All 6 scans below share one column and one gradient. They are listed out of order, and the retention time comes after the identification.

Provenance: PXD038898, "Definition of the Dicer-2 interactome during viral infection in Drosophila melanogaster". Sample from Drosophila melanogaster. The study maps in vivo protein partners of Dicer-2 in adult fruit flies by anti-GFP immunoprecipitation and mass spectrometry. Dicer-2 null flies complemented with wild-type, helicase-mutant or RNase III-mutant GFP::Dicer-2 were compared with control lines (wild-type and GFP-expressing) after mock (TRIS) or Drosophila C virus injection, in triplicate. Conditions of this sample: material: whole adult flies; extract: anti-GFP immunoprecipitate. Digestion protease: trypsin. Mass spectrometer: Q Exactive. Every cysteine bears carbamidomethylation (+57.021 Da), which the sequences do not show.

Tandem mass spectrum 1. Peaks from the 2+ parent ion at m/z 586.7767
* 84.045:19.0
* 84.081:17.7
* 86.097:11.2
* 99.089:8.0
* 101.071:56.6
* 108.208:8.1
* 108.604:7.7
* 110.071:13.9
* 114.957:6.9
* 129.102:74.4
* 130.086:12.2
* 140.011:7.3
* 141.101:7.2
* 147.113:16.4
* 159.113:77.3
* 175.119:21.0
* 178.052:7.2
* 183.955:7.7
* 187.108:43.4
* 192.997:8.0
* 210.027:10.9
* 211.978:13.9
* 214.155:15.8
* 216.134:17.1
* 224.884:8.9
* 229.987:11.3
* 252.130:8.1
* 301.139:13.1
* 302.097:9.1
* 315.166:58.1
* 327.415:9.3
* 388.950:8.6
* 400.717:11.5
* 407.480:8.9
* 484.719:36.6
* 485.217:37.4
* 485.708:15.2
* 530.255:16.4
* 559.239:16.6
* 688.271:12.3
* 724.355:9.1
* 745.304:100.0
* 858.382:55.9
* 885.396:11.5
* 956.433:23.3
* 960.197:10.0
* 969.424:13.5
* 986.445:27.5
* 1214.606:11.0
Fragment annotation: 175.119 -> y1 | 559.239 -> y4 | 745.304 -> y6 | 858.382 -> y7 | 986.445 -> y8 | 187.108 -> b2 | 315.166 -> b3 | 969.424 -> y8-NH3 | 484.719 -> y8-H2O 2+ | 485.217 -> y8-NH3 2+ | 159.113 -> a2 | 84.045 -> immonium E-H2O | 86.097 -> immonium L/I | 101.071 -> immonium Q | 110.071 -> immonium H
Interpretation: SVQIGESCHR
Confidence: 99%
Elution time: 29.6 minutes

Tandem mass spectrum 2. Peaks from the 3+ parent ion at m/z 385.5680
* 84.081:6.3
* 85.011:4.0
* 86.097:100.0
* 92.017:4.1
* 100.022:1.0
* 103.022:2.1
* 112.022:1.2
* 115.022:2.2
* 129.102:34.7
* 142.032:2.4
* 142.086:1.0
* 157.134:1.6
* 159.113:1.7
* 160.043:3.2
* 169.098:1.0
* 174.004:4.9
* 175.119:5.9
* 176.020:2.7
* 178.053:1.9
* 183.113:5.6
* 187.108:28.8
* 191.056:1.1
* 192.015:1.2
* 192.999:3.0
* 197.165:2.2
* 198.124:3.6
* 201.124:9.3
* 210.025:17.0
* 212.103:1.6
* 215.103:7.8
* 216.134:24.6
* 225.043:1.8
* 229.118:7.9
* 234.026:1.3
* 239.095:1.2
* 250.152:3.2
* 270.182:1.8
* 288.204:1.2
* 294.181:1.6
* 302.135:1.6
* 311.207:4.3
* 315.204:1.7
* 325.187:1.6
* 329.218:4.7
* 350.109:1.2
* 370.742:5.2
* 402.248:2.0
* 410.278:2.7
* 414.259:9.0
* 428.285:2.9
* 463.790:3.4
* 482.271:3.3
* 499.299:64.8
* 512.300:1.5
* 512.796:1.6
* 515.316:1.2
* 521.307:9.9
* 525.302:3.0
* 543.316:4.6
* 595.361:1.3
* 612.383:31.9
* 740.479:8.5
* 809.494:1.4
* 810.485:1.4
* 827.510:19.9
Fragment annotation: 175.119 -> y1 | 288.204 -> y2 | 402.248 -> y3 | 499.299 -> y4 | 250.152 -> y4 2+ | 612.383 -> y5 | 740.479 -> y6 | 370.742 -> y6 2+ | 827.510 -> y7 | 414.259 -> y7 2+ | 463.790 -> y8 2+ | 521.307 -> y9 2+ | 229.118 -> b2 | 543.316 -> b5 | 482.271 -> y4-NH3 | 595.361 -> y5-NH3 | 809.494 -> y7-H2O | 810.485 -> y7-NH3 | 512.300 -> y9-H2O 2+ | 512.796 -> y9-NH3 2+ | 525.302 -> b5-H2O | 201.124 -> a2 | 515.316 -> a5 | 159.113 -> internal-VS-CO | 169.098 -> internal-VS-H2O | 187.108 -> internal-VS | 198.124 -> internal-SK-H2O | 212.103 -> internal-PN | 215.103 -> internal-DV | 216.134 -> internal-SK | 302.135 -> internal-DVS | 311.207 -> internal-SKL-H2O | 315.204 -> internal-VSK | 325.187 -> internal-LPN | 329.218 -> internal-SKL | 428.285 -> internal-VSKL | 84.081 -> immonium K-NH3 | 86.097 -> immonium L/I
Interpretation: IDVSKLPNIR
Confidence: 99%
Elution time: 87.9 minutes

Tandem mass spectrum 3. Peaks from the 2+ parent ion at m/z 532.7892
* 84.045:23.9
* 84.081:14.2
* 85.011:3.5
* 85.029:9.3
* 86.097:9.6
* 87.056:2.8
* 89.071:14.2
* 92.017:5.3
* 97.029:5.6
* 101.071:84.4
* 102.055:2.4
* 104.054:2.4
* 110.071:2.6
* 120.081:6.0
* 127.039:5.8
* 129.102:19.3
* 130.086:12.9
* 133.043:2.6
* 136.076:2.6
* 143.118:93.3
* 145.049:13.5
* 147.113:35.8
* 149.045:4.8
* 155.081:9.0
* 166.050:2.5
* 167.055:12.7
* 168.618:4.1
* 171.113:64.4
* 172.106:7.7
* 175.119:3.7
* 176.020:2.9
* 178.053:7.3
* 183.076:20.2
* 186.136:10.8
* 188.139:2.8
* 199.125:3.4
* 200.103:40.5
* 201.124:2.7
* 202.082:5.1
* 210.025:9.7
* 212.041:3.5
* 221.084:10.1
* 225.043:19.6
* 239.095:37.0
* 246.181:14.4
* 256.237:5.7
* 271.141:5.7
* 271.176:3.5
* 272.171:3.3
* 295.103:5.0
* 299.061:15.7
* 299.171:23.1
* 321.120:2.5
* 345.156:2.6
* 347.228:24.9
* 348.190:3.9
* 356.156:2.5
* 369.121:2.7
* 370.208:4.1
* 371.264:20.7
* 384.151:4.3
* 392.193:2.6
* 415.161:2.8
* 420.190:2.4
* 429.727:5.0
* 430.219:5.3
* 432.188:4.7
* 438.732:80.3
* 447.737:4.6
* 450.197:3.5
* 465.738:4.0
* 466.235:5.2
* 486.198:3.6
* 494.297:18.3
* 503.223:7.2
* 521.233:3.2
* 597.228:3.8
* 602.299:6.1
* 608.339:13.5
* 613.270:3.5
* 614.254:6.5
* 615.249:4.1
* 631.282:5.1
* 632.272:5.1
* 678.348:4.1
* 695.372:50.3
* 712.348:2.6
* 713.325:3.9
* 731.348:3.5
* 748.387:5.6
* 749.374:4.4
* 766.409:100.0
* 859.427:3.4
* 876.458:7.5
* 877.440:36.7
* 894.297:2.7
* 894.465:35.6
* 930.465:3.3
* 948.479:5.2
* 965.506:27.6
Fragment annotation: 147.113 -> y1 | 246.181 -> y2 | 347.228 -> y3 | 494.297 -> y4 | 608.339 -> y5 | 695.372 -> y6 | 348.190 -> y6 2+ | 766.409 -> y7 | 894.465 -> y8 | 447.737 -> y8 2+ | 965.506 -> y9 | 171.113 -> b2 | 299.171 -> b3 | 370.208 -> b4 | 129.102 -> y1-H2O | 130.086 -> y1-NH3 | 678.348 -> y6-NH3 | 876.458 -> y8-H2O | 877.440 -> y8-NH3 | 438.732 -> y8-H2O 2+ | 948.479 -> y9-NH3 | 143.118 -> a2 | 271.176 -> a3 | 172.106 -> internal-AQ-CO | 200.103 -> internal-AQ | 201.124 -> internal-TV | 202.082 -> internal-SN | 271.141 -> internal-AQA | 420.190 -> internal-ASNF | 450.197 -> internal-SNFT | 84.045 -> immonium Q-NH3 | 84.081 -> immonium K-NH3 | 87.056 -> immonium N | 101.071 -> immonium Q | 120.081 -> immonium F
Interpretation: VAQASNFTVK
Confidence: 99%
Elution time: 49.5 minutes

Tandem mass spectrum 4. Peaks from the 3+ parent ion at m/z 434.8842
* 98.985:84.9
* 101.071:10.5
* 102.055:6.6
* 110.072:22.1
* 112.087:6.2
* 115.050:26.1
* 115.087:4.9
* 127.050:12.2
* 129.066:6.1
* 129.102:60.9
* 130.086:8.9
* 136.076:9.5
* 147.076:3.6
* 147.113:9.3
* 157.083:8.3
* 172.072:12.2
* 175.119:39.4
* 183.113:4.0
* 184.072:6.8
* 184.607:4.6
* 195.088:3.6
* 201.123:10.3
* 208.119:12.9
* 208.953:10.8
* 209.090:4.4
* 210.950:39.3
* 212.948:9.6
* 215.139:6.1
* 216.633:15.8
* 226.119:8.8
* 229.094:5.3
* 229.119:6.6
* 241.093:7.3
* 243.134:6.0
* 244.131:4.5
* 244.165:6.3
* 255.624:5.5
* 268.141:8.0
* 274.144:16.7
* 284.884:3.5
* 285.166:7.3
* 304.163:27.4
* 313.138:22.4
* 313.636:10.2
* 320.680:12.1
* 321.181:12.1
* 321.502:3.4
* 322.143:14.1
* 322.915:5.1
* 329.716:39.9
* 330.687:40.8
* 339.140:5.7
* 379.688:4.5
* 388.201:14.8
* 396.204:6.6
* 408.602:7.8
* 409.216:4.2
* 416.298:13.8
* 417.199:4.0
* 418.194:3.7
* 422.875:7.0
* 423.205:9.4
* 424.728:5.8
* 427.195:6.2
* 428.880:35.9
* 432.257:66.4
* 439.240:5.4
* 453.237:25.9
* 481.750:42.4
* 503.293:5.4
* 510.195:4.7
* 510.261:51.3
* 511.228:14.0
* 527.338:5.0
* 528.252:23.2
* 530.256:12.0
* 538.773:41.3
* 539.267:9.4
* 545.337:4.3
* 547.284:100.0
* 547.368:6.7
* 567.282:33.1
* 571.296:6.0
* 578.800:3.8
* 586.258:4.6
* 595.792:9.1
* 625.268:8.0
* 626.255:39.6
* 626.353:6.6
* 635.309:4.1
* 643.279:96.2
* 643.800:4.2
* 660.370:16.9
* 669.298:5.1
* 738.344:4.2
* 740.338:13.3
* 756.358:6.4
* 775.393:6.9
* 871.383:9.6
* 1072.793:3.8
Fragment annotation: 175.119 -> y1 | 304.163 -> y2 | 432.257 -> y3 | 216.633 -> y3 2+ | 547.284 -> y4 | 274.144 -> y4 2+ | 660.370 -> y5 | 330.687 -> y5 2+ | 775.393 -> y6 | 388.201 -> y6 2+ | 285.166 -> b2 | 528.252 -> b4 | 643.279 -> b5 | 322.143 -> b5 2+ | 756.358 -> b6 | 871.383 -> b7 | 208.119 -> y3-NH3 2+ | 530.256 -> y4-NH3 | 379.688 -> y6-NH3 2+ | 268.141 -> b2-NH3 | 396.204 -> b3-NH3 | 511.228 -> b4-NH3 | 255.624 -> b4-H2O 2+ | 625.268 -> b5-H2O | 626.255 -> b5-NH3 | 313.138 -> b5-H2O 2+ | 738.344 -> b6-H2O | 427.195 -> b7-H2O 2+ | 101.071 -> a1 | 428.880 -> precursor-H2O 3+ | 201.123 -> internal-DL-CO | 229.119 -> internal-DL | 244.131 -> internal-DK | 102.055 -> immonium E | 112.087 -> immonium R-NH3
Interpretation: QRQDDLDKER
Confidence: 99%
Elution time: 23.9 minutes

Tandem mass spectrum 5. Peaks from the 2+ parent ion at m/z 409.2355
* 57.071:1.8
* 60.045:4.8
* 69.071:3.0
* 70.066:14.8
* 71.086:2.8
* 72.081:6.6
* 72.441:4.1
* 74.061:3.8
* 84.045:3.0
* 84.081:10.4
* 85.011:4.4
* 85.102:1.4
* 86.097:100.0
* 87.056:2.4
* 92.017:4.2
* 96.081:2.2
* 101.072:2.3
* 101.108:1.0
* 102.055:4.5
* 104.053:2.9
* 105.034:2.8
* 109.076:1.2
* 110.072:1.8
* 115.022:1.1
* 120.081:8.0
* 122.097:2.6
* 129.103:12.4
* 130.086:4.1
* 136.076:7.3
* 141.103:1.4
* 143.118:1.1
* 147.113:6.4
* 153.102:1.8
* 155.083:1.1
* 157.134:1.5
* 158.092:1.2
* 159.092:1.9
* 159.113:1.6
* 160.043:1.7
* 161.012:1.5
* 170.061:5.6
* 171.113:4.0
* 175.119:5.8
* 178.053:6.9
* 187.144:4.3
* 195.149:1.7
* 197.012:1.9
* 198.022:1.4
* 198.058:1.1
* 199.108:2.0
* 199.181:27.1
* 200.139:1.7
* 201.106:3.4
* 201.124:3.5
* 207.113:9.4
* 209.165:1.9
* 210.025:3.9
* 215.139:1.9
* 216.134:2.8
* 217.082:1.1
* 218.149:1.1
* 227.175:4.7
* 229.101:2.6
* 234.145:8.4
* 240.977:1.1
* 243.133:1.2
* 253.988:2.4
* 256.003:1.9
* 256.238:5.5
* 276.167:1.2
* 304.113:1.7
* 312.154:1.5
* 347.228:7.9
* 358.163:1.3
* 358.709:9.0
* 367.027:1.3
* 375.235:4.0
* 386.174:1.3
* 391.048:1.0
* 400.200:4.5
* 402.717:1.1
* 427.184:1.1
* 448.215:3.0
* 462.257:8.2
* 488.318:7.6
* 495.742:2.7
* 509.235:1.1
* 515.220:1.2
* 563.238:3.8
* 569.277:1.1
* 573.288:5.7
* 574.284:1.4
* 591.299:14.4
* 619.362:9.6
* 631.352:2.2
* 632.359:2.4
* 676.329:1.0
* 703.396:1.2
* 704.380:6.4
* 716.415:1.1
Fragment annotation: 175.119 -> y1 | 276.167 -> y2 | 375.235 -> y3 | 488.318 -> y4 | 619.362 -> y5 | 716.415 -> y6 | 358.709 -> y6 2+ | 199.108 -> b2 | 158.092 -> y1-NH3 | 74.061 -> a1 | 171.113 -> a2 | 70.066 -> immonium P | 72.081 -> immonium V | 86.097 -> immonium L/I | 104.053 -> immonium M
Interpretation: TPMLVTR
Confidence: 98%
Elution time: 51.4 minutes

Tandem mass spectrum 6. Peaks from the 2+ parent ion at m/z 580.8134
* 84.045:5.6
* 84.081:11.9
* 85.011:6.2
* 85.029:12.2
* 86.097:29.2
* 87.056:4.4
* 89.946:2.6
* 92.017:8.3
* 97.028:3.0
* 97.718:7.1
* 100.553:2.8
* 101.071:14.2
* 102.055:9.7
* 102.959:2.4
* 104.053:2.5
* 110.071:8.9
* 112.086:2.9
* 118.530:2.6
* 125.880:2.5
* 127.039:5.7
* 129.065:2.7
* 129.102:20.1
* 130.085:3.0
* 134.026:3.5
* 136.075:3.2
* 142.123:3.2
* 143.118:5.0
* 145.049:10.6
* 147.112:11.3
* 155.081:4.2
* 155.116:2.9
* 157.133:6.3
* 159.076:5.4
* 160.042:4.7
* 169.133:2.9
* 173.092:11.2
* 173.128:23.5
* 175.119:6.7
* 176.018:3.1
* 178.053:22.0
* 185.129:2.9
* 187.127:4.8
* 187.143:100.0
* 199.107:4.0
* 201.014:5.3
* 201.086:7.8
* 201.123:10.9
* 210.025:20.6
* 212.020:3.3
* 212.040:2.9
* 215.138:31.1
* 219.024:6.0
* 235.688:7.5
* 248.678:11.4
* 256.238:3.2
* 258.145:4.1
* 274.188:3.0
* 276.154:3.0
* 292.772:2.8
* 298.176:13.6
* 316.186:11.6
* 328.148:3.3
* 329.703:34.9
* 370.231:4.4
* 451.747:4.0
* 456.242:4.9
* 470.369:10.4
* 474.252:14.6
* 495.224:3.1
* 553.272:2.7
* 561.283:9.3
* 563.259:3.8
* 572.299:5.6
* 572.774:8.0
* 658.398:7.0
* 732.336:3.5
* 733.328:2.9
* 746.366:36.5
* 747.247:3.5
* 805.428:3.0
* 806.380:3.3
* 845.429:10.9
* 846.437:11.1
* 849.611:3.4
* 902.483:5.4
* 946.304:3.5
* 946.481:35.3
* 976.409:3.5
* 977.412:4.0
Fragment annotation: 147.112 -> y1 | 276.154 -> y2 | 474.252 -> y4 | 561.283 -> y5 | 746.366 -> y7 | 845.429 -> y8 | 946.481 -> y9 | 215.138 -> b2 | 316.186 -> b3 | 129.102 -> y1-H2O | 130.085 -> y1-NH3 | 258.145 -> y2-H2O | 456.242 -> y4-H2O | 298.176 -> b3-H2O | 187.143 -> a2 | 572.299 -> precursor-NH3 2+ | 173.128 -> internal-TV-CO | 199.107 -> internal-PT | 201.123 -> internal-TV | 328.148 -> internal-PTE | 84.045 -> immonium E-H2O | 84.081 -> immonium K-NH3 | 86.097 -> immonium L/I | 101.071 -> immonium Q | 102.055 -> immonium E | 846.437 -> y8 M+1
Interpretation: TITVGQSPTEK
Confidence: 99%
Elution time: 43.9 minutes